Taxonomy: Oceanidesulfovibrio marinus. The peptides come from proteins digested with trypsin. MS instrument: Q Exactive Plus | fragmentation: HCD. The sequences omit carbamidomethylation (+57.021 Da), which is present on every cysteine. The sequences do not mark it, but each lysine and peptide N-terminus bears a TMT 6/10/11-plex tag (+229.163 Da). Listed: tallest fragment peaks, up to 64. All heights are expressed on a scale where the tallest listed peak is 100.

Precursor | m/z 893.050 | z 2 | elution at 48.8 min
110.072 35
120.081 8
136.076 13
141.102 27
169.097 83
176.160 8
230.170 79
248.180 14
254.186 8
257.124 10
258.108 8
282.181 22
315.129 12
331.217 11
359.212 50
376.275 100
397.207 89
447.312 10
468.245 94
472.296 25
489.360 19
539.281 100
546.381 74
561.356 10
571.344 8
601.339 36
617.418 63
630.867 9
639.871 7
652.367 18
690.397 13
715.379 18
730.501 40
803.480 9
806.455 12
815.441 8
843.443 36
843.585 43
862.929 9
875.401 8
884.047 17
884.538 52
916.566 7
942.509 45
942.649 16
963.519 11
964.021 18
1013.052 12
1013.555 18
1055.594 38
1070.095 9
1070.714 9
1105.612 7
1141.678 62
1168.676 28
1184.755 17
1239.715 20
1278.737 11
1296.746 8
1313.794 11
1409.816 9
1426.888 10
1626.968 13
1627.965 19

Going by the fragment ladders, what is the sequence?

With a charge of 2+, the precursor at m/z 893.050 amounts to 1784.085 Da as a neutral molecule.

y ions read from the C-terminal end; the starting point is water plus a proton (19.018):
y1 376.275: +357.257 = K(+229.16)
y2 489.360: +113.085 = L/I
y3 546.381: +57.021 = G
y4 617.418: +71.037 = A
y5 730.501: +113.083 = L/I
y6 843.585: +113.084 = L/I
y7 942.649: +99.064 = V
y8 1070.714: +128.065 = Q
y9 1184.755: +114.041 = N
y10 1313.794: +129.039 = E
y11 1426.888: +113.094 = L/I
What is left from the last y ion to MH+: 358.20 = E with the terminal +229.16

b series, N-terminal end first, starting from the mass of a proton (1.007):
b1 359.212: +358.205 = E with the terminal +229.16
b2 472.296: +113.084 = L/I
b3 601.339: +129.043 = E
b4 715.379: +114.040 = N
b5 843.443: +128.064 = Q
b6 942.509: +99.066 = V
b7 1055.594: +113.085 = L/I
b8 1168.676: +113.082 = L/I
b9 1239.715: +71.039 = A
b10 1296.746: +57.031 = G
b11 1409.816: +113.070 = L/I
Gap from the last b ion to MH+ - H2O: 357.27 = K(+229.16)

The matched sequence, ELENQVLLAGLK, has a theoretical mass of 1784.081 Da. These steps cannot tell L from I.

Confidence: 0.99
Interpreted peaks: 230.170 is tag ion, 331.217 is a_1+, 359.212 is b_1+, 376.275 is y_1+, 472.296 is b_2+, 489.360 is y_2+, 546.381 is y_3+, 601.339 is b_3+, 617.418 is y_4+, 715.379 is b_4+, 730.501 is y_5+, 815.441 is a_5+, 843.443 is b_5+, 843.585 is y_6+, 884.047 is precursor-H2O++, 884.538 is precursor-NH3++, 942.509 is b_6+, 942.649 is y_7+, 1055.594 is b_7+, 1070.714 is y_8+, 1168.676 is b_8+, 1184.755 is y_9+, 1239.715 is b_9+, 1296.746 is b_10+, 1313.794 is y_10+, 1409.816 is b_11+, 1426.888 is y_11+